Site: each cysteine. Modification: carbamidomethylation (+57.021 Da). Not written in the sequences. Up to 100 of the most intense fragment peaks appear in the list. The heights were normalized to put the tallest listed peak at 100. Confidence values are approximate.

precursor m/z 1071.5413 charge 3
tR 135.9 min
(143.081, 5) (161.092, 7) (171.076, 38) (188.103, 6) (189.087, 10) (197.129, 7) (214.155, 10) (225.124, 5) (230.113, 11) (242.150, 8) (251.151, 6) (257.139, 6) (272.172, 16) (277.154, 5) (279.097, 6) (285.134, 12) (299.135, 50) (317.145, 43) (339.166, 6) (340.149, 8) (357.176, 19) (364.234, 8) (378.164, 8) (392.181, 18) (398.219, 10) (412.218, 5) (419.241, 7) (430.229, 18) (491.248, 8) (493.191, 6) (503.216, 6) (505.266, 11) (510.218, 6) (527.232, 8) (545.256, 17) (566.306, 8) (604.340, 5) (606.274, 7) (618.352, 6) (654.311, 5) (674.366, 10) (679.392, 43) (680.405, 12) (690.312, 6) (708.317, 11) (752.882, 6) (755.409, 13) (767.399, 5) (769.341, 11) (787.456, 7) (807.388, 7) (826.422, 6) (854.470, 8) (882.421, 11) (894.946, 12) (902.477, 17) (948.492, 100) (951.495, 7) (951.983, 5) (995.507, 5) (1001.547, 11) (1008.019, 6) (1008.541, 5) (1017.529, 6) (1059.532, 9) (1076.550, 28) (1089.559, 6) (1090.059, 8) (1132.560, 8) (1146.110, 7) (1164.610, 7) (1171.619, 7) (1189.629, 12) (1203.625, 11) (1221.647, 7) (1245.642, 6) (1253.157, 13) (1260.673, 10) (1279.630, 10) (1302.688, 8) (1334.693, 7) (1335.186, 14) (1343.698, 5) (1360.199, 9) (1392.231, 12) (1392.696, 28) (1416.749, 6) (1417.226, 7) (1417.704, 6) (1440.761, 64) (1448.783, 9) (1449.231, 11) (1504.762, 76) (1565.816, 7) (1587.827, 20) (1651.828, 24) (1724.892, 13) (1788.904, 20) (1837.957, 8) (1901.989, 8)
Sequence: STQLDYVDLYIIHFPM[+15.9949]ALQPGDIFFPR
How sure: secure, 99%
Modified residues: oxidation on M16; Molecular formula: C152H222N34O41S; Calculated mass: 3211.6052 Da; Error: -1.0 ppm; Cleavages seen: 21 of 26; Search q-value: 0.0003; Neutral mass: 3211.602 Da; Order taken from the database: S1-T2, P15-M16, P20-D22, P26-R27
Peak labels:
272.172,y2 +PR
419.241,y3 +F
566.306,y4 +F
679.392,y5 +I
948.492,y8 +PGD
1076.550,y9 +Q
1189.629,y10 +L
1260.673,y11 +A
1504.762,y13 +PM[+15.9949]
752.882,y13^2+
1651.828,y14 +F
826.422,y14^2+
1788.904,y15 +H
894.946,y15^2+
1901.989,y16 +I
951.495,y16^2+
1008.019,y17^2+ +I
1089.559,y18^2+ +Y
1146.110,y19^2+ +L
1203.625,y20^2+ +D
1253.157,y21^2+ +V
1334.693,y22^2+ +Y
189.087,b2 +ST
317.145,b3 +Q
430.229,b4 +L
545.256,b5 +D
708.317,b6 +Y
807.388,b7 +V
1059.532,y9-NH3
1171.619,y10-H2O
1440.761,y13-CH4SO
1587.827,y14-CH4SO
1724.892,y15-CH4SO
1302.688,y22-CH4SO^2+
171.076,b2-H2O
299.135,b3-H2O
412.218,b4-H2O
690.312,b6-H2O
161.092,a2
214.155,int QL-CO
230.113,int TQ
242.150,int QL
251.151,int IH
257.139,int HF-CO
277.154,int LY
279.097,int DY
285.134,int HF
357.176,int QLD
364.234,int IIH
378.164,int DYV
392.181,int LDY
398.219,int IHF
491.248,int LDYV
493.191,int DYVD
505.266,int DLYI
1090.059,y18^2+ iso1
1335.186,y22^2+ iso1

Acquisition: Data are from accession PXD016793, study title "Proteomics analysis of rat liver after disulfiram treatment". The biological source of the sample is Rattus norvegicus. Conditions of this sample: strain: Sprague-Dawley; material: liver; treatment: disulfiram; dose: 100 mg/kg body weight; medium: standard diet; time: 12 weeks. Proteolysis: trypsin. For these measurements the instrument was Q Exactive and fragmentation was done by HCD.